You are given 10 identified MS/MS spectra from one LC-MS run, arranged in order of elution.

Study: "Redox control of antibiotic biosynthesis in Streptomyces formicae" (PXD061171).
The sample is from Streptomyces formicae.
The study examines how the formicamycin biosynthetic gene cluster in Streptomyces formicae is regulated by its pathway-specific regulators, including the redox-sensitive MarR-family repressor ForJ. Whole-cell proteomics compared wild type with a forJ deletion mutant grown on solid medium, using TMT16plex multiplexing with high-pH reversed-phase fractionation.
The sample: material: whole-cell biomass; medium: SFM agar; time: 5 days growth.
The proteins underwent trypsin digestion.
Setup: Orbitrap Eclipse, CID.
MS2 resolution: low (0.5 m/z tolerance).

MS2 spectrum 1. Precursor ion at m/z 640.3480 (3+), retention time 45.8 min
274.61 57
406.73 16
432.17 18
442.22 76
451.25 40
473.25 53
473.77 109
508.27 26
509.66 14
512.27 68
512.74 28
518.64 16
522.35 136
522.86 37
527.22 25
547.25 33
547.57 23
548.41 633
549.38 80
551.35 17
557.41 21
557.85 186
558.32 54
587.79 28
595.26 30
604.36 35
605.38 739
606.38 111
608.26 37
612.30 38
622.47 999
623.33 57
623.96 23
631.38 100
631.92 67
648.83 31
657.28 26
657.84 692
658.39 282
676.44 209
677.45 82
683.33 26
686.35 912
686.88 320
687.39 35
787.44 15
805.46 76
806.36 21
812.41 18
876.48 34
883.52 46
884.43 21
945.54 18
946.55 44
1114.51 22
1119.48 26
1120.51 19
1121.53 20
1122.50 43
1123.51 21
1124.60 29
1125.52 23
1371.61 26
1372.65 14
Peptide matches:
#1 (+304.21)-HQIEAC(+57.02)AEAGPK(+304.21) | 99%
Annotation: 442.22 = b1; 451.25 = y1; 522.35 = b6++; 548.41 = y2; 549.38 = y2 isotope; 557.85 = b7++; 605.38 = y3; 606.38 = y3 isotope; 622.47 = b8++; 648.83 = b9-H2O++; 657.84 = b9++; 676.44 = y4; 677.45 = y4 isotope; 683.33 = b3; 686.35 = b10++; 805.46 = y5; 806.36 = y5 isotope; 876.48 = y6; 883.52 = b5; 884.43 = b5 isotope; 1114.51 = b7; 1371.61 = b10; 1372.65 = b10 isotope

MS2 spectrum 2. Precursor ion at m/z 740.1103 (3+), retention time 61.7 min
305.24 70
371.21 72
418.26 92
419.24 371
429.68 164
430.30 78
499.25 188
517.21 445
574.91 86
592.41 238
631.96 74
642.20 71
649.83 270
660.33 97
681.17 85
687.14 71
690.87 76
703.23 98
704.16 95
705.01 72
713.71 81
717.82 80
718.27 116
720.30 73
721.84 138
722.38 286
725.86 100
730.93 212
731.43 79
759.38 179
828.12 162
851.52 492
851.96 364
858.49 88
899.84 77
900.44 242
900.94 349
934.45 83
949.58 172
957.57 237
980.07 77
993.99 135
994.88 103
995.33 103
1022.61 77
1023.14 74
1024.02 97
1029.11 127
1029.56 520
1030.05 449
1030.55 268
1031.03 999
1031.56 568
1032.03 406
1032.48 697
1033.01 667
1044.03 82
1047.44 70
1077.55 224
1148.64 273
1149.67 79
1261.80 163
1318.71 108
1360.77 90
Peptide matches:
#1 (+304.21)-NPGSVVVLAQK(+304.21)PSTGR | 99%
Annotation: 419.24 = b1; 429.68 = b6++; 499.25 = y5-H2O or b2-NH3; 517.21 = y5; 574.91 = y8++; 660.33 = b4; 681.17 = y10++; 730.93 = y11++; 731.43 = a5; 759.38 = b5; 851.52 = b11++; 858.49 = b6; 900.94 = y15++; 949.58 = y6; 957.57 = b7; 993.99 = b14++; 1022.61 = b15++; 1077.55 = y7; 1148.64 = y8; 1149.67 = y8 isotope; 1261.80 = y9; 1360.77 = y10

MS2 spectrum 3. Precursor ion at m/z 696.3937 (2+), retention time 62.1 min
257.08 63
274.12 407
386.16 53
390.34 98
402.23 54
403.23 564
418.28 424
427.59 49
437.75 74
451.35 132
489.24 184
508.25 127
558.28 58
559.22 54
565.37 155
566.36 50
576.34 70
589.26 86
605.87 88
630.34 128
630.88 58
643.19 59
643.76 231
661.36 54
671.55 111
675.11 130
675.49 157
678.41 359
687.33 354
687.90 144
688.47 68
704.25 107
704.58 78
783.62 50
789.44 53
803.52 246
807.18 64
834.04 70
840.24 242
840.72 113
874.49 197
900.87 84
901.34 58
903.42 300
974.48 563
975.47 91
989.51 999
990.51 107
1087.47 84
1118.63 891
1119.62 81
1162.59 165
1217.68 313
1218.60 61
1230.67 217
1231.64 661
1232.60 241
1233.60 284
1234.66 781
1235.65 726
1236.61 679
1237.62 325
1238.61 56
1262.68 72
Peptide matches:
#1 (+304.21)-LASQVADEVR | 99%
Annotation: 257.08 = y2-NH3; 274.12 = y2; 386.16 = y3-NH3; 390.34 = a1; 403.23 = y3; 418.28 = b1; 489.24 = b2; 558.28 = b3-H2O; 576.34 = b3; 589.26 = y5; 687.33 = prec-H2O++; 704.58 = b4; 803.52 = b5; 874.49 = b6; 903.42 = y8; 974.48 = y9; 975.47 = y9 isotope; 989.51 = b7; 990.51 = b7 isotope; 1118.63 = b8; 1119.62 = b8 isotope; 1217.68 = b9; 1218.60 = b9 isotope

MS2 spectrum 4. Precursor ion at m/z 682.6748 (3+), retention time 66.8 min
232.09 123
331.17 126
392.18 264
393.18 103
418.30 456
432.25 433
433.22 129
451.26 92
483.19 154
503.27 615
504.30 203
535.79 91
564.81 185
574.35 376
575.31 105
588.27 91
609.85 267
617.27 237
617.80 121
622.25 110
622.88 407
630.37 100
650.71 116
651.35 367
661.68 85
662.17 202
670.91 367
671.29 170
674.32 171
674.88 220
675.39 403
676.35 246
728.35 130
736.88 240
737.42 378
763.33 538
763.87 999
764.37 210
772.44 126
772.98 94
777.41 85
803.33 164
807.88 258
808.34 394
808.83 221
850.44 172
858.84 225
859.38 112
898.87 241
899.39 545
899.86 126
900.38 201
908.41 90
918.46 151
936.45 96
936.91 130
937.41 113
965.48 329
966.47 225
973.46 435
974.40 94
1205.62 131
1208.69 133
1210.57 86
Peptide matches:
#1 (+304.21)-LPDGYDYDGATAATVGR | 99%
Annotation: 232.09 = y2; 331.17 = y3; 418.30 = b1; 432.25 = y4; 433.22 = y4 isotope; 503.27 = y5; 504.30 = y5 isotope; 574.35 = y6; 575.31 = y6 isotope; 622.25 = b8++; 630.37 = b3; 650.71 = b9++; 675.39 = y7; 736.88 = b11++; 763.33 = b12-H2O++; 772.44 = b12++; 803.33 = y9; 808.34 = b13++; 850.44 = b5; 908.41 = b15++; 918.46 = y10; 936.91 = b16++; 965.48 = b6; 966.47 = b6 isotope

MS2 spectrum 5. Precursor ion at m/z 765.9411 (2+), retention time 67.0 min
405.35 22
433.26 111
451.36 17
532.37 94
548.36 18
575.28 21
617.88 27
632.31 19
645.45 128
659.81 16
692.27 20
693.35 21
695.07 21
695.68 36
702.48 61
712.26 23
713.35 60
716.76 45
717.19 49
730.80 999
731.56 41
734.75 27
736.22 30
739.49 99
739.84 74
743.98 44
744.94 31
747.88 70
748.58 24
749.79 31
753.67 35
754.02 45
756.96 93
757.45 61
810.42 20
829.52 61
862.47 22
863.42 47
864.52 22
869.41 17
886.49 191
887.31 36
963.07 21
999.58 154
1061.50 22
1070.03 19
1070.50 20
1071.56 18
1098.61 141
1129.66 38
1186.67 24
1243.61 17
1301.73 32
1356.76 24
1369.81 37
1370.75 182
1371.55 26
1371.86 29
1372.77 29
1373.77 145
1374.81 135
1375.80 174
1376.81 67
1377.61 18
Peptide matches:
#1 (+304.21)-QVLGPC(+57.02)AVGGLR | 99%
Annotation: 405.35 = a1; 433.26 = b1; 532.37 = b2; 645.45 = b3; 702.48 = b4; 756.96 = prec-H2O++; 829.52 = y8; 886.49 = y9; 887.31 = y9 isotope; 999.58 = y10; 1098.61 = y11; 1129.66 = b8; 1186.67 = b9; 1243.61 = b10; 1356.76 = b11

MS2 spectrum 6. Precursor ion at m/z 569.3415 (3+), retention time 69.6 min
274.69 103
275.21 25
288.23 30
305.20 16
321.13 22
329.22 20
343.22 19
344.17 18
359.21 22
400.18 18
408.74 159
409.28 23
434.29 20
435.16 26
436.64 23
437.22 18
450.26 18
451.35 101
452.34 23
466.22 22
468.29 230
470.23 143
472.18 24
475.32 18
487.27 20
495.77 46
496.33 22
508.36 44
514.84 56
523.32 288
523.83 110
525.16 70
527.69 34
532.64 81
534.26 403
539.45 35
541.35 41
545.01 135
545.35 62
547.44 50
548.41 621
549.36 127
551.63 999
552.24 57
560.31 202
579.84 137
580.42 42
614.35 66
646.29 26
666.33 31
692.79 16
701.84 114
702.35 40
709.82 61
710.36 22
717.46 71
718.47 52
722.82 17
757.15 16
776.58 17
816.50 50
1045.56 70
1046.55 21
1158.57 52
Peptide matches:
#1 (+304.21)-GIGNAVNDLPK(+304.21) | 99%
Annotation: 274.69 = y2++; 359.21 = b5++; 408.74 = b6++; 451.35 = y1; 452.34 = y1 isotope; 475.32 = b2; 523.32 = b8++; 548.41 = y2; 549.36 = y2 isotope; 579.84 = b9++; 646.29 = b4; 717.46 = b5; 816.50 = b6; 1045.56 = b8; 1046.55 = b8 isotope; 1158.57 = b9

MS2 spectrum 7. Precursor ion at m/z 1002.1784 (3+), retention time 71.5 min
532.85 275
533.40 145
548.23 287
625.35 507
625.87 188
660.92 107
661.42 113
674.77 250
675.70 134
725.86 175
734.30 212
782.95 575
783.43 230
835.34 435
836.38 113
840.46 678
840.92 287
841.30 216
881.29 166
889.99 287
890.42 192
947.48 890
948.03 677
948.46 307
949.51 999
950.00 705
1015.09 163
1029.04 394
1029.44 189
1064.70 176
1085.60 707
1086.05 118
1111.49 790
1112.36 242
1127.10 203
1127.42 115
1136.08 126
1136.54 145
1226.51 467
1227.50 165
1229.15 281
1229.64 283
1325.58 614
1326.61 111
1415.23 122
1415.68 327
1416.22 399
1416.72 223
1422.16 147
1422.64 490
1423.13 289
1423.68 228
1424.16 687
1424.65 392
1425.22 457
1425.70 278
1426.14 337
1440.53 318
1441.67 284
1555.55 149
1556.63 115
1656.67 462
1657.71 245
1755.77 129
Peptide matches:
#1 (+304.21)-K(+304.21)VVEGQVTDDVDYLTADEEDR | 99%
Annotation: 532.85 = b4++; 548.23 = y4; 625.35 = b6++; 734.30 = y6; 782.95 = b9++; 835.34 = y7; 836.38 = y7 isotope; 840.46 = b10++; 889.99 = b11++; 947.48 = b12++; 948.46 = y8; 1029.04 = b13++; 1064.70 = b4; 1085.60 = b14++; 1111.49 = y9; 1112.36 = y9 isotope; 1127.10 = b15-H2O++; 1136.54 = b15++; 1226.51 = y10; 1227.50 = y10 isotope; 1229.64 = b17++; 1325.58 = y11; 1326.61 = y11 isotope; 1415.68 = b20++; 1440.53 = y12; 1441.67 = y12 isotope; 1555.55 = y13; 1556.63 = y13 isotope; 1656.67 = y14; 1657.71 = y14 isotope; 1755.77 = y15

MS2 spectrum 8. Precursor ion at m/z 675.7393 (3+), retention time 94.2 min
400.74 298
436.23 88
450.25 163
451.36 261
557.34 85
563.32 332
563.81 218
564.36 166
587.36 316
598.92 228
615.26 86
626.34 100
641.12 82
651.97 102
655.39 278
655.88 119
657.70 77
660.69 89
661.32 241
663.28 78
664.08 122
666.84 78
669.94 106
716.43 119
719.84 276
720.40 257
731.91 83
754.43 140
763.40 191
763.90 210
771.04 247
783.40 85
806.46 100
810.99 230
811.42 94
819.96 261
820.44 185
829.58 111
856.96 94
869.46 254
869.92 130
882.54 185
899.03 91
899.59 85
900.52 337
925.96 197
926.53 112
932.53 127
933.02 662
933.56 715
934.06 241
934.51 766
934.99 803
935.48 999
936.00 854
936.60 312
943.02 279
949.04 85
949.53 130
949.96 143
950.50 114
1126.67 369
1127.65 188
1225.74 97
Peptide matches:
#1 (+304.21)-LRPEVPEALESLVLR | 99%
Annotation: 400.74 = b4++; 557.34 = b2-NH3; 563.32 = b7++; 587.36 = y5; 598.92 = b8++; 655.39 = b9++; 669.94 = prec-H2O+++; 716.43 = y6; 719.84 = b10++; 763.40 = b11++; 783.40 = b4-NH3; 819.96 = b12++; 829.58 = y7; 869.46 = b13++; 882.54 = b5-NH3 or y8-H2O; 899.59 = b5; 900.52 = y8; 925.96 = b14++; 1126.67 = y10; 1127.65 = y10 isotope; 1225.74 = y11

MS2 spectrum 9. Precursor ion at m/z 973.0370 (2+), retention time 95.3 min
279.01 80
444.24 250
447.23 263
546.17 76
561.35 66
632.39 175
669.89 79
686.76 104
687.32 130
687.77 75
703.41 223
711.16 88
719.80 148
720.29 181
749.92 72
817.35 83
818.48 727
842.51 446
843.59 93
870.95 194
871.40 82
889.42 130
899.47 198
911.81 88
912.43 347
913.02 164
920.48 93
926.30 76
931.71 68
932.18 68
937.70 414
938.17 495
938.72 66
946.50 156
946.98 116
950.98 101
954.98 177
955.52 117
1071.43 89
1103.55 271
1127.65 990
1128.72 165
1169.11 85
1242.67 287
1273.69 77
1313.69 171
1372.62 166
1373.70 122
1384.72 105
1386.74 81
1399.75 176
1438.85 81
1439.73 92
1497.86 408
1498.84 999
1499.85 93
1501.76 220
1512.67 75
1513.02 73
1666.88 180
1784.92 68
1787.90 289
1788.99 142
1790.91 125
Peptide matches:
#1 (+304.21)-QQAADAVDAVLDAVVR | 99%
Annotation: 444.24 = y4; 561.35 = b2; 632.39 = b3; 703.41 = b4; 818.48 = b5; 842.51 = y8; 843.59 = y8 isotope; 871.40 = b6-H2O; 889.42 = b6; 1103.55 = b8; 1127.65 = y11; 1128.72 = y11 isotope; 1242.67 = y12; 1273.69 = b10; 1313.69 = y13; 1384.72 = y14; 1386.74 = b11; 1501.76 = b12; 1512.67 = y15

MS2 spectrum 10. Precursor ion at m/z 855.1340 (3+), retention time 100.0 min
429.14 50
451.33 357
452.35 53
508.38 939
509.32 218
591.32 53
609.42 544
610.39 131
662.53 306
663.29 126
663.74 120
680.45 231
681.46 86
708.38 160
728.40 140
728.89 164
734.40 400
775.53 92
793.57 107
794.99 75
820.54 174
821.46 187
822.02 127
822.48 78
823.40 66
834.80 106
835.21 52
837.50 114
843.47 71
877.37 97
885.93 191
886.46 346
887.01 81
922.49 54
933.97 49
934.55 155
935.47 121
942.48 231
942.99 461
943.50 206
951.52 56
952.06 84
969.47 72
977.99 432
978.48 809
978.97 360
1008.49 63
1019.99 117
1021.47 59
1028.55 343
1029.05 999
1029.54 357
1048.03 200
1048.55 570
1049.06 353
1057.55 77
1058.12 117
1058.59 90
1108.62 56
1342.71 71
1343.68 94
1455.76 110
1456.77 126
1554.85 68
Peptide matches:
#1 (+304.21)-ETTGGALSGTYLWELATGK(+304.21) | 99%
Annotation: 451.33 = y1; 452.35 = y1 isotope; 508.38 = y2; 509.32 = y2 isotope; 591.32 = y3-H2O; 609.42 = y3; 610.39 = y3 isotope; 680.45 = y4; 681.46 = y4 isotope; 728.40 = b12++; 775.53 = y5-H2O; 793.57 = y5; 821.46 = b6; 885.93 = b14++; 922.49 = y6; 934.55 = b7; 942.48 = b15++; 978.48 = b16++; 1021.47 = b8; 1028.55 = b17++; 1048.03 = b18-H2O++; 1108.62 = y7; 1342.71 = b11; 1455.76 = b12